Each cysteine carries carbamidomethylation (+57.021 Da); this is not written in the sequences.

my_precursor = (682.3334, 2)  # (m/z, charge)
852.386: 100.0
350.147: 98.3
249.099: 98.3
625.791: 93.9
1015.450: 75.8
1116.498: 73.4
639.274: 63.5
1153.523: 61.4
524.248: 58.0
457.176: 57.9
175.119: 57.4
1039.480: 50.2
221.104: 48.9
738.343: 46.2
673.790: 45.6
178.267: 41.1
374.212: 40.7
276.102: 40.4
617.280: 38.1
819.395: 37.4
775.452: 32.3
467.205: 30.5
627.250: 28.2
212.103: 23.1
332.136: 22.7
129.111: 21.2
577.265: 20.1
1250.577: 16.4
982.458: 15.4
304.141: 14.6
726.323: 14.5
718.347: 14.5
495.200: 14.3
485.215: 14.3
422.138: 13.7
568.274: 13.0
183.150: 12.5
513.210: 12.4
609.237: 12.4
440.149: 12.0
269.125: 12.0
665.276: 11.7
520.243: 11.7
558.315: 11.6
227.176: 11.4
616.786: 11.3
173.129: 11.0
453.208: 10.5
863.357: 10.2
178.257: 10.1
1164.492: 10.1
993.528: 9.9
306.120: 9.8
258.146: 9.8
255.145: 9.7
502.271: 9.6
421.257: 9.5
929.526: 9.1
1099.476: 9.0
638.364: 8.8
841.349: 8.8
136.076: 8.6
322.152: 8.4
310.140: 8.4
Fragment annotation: 136.08 = Imm-Y, 175.12 = y1, 183.15 = a2, 269.13 = internal PNG, 421.26 = y3, 520.24 = y8(2+), 558.32 = y4, 577.27 = y9(2+), 616.79 = y10-18(2+), 617.28 = y10-17(2+), 625.79 = y10(2+), 718.35 = y5, 819.40 = y6, 982.46 = y7, 1039.48 = y8, 1153.52 = y9, 1250.58 = y10
Interpretation: IPNGYTCHFVR
Confidence: 0.99
Modifications: only the fixed ones
Molecular formula: C61H90N18O16S
Mass error: +1.4 ppm
Matched intensity: 26%
Bonds covered: 9 of 10
Observed mass: 1362.652 Da

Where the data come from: Material from Rhizobium etli CFN 42 was analysed. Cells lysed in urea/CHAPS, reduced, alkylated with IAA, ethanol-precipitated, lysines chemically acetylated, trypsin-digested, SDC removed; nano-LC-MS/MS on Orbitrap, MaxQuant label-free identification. Sample conditions: strain: CFN42; material: free-living cells; setting: free-living culture; time: 6 h growth; medium: minimal medium with ammonium chloride and succinate. Digestion was done with trypsin. For these measurements the instrument was LTQ and fragmentation was done by HCD.